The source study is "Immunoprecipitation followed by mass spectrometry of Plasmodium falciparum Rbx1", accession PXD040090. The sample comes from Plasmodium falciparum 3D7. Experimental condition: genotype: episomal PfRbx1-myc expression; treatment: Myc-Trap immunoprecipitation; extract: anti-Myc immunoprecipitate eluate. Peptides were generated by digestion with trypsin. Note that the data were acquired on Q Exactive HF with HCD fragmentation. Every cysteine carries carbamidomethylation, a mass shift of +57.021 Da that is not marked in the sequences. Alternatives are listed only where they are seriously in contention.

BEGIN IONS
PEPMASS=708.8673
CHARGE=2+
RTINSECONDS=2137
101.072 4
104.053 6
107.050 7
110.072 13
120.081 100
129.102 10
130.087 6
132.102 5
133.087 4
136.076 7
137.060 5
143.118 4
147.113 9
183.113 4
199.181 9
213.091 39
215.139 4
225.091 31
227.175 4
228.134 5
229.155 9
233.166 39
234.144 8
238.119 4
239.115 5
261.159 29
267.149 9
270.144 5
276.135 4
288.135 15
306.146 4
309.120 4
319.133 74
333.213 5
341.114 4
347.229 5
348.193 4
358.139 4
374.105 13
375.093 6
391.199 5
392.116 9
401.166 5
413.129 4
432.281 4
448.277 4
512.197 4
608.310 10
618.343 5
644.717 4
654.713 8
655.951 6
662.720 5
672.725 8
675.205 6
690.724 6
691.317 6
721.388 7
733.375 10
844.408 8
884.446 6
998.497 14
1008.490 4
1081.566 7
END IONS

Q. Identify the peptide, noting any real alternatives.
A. ASFINYICTSLK
Confidence: confident

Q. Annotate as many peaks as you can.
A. [(147.11, "y1+"), (347.23, "y3+"), (448.28, "y4+"), (608.31, "y5+"), (721.39, "y6+"), (884.45, "y7+"), (998.50, "y8+"), (306.15, "b3+"), (129.10, "y1-H2O+"), (130.09, "y1-NH3+"), (288.14, "b3-H2O+"), (348.19, "int SFI"), (391.20, "int INY"), (120.08, "F immonium"), (136.08, "Y immonium")]

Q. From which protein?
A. Uncharacterized protein (PF3D7_1459400, Q8IKN7), residues 27 to 38.

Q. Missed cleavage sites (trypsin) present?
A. No, none.

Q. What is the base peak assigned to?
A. m/z 120.081 corresponds to F immonium, i.e. the immonium ion of phenylalanine.

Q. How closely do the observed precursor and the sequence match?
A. From the calculated m/z, 708.8632, an error of +5.8 ppm follows.